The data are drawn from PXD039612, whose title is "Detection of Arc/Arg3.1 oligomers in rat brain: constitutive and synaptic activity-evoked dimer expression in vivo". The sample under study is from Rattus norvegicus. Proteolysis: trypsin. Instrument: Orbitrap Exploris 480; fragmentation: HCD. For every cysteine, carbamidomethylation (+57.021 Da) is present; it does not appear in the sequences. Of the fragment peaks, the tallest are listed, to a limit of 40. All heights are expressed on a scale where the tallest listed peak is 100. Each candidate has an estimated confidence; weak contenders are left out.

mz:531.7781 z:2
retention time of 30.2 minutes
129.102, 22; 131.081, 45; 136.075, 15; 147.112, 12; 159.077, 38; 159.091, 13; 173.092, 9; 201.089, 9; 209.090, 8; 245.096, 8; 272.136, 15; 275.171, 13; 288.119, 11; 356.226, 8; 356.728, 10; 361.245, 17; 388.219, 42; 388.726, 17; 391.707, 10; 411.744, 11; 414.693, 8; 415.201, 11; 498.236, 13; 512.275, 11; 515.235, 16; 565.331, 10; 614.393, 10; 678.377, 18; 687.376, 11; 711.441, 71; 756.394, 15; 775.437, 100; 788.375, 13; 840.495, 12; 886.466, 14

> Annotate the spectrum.
147.11 → y1 +K
361.25 → y3 +TL
678.38 → y6 +M[Oxidation]GI
775.44 → y7 +P
388.22 → y7^2+
159.08 → b2 +SA
288.12 → b3 +E
129.10 → y1-H2O
711.44 → y7-CH4SO
886.47 → y8-H2O
131.08 → a2
173.09 → int AE-CO
201.09 → int AE
245.10 → int PM[Oxidation]
415.20 → int PM[Oxidation]GI

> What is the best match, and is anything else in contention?
SAEPM[Oxidation]GITLK
Assignment confidence: 0.98

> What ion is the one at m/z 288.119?
m/z 288.119 represents b3, namely the first 3 residues (SAE), charge 1+.

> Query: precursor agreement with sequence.
Error -1.0 ppm vs. calculated m/z 531.7786.